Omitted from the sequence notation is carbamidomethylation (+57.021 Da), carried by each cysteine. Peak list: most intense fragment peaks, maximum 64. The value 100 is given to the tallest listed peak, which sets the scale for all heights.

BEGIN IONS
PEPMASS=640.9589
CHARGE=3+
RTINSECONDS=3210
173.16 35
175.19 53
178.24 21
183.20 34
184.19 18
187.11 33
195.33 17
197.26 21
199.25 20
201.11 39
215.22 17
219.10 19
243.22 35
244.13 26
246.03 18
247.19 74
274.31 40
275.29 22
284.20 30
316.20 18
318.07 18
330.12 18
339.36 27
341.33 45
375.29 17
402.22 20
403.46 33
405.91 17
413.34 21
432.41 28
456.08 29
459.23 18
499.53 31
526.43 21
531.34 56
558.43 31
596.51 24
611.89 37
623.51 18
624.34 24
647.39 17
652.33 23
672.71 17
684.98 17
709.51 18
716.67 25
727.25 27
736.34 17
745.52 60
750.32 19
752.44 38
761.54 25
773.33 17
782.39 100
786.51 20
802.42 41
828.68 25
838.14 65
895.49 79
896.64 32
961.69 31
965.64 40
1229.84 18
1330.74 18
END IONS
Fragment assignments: y1 +R 175.19, y2 +V 274.31, y3 +E 403.46, y8++ 531.34, y10++ +EL 652.33, y11++ +Q 716.67, y13++ +TA 802.42, y14++ +A 838.14, y15++ +D 895.49, b2 +MD 247.19, b3 +A 318.07, b11++ 624.34, y6-NH3 786.51, a2 219.10, y6++ or b4-NH3 402.22
Call: MDATAQELEEERDEVR
Confidence in the match: confident
Bond coverage: 10 of 15; Source protein: Malate dehydrogenase (mdh, Q9RXI8); Organism: Deinococcus radiodurans; Neutral mass: 1919.855 Da; Stretches of unproven order: T4-A5, E7-L8, R12-D13

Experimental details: Digestion protease: trypsin. Fragmentation was carried out by HCD. Low-resolution MS/MS; allow 0.5 m/z on fragment masses.